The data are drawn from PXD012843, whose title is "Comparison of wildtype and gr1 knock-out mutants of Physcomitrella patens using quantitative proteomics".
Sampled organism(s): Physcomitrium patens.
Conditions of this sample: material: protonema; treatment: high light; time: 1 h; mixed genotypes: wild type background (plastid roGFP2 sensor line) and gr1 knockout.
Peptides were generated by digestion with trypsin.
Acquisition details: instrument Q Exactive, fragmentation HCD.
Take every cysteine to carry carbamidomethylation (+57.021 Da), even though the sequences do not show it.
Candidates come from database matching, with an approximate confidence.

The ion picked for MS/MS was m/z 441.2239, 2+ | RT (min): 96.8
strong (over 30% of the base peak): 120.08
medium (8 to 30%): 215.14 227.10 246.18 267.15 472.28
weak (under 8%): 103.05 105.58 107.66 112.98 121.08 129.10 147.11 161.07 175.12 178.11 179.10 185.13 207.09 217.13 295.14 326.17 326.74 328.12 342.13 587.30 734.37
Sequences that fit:
1. FFDPEVK, high
Modifications: none
Formula: C43H60N8O12
Bond coverage: 5 of 6
Source protein: NAD(P)-binding domain-containing protein (LOC112278073, A9RF95)
Residues: 211-217
Organism: Physcomitrium patens
Neutral mass: 880.433 Da
Interpreted peaks:
- immonium F, 120.08
- y1-H2O, 129.10
- y1, 147.11
- internal PE, 227.10
- y2, 246.18
- a2, 267.15
- b2, 295.14
- internal PEV, 326.17
- internal DPE, 342.13
- y4, 472.28
- y5, 587.30
- y6, 734.37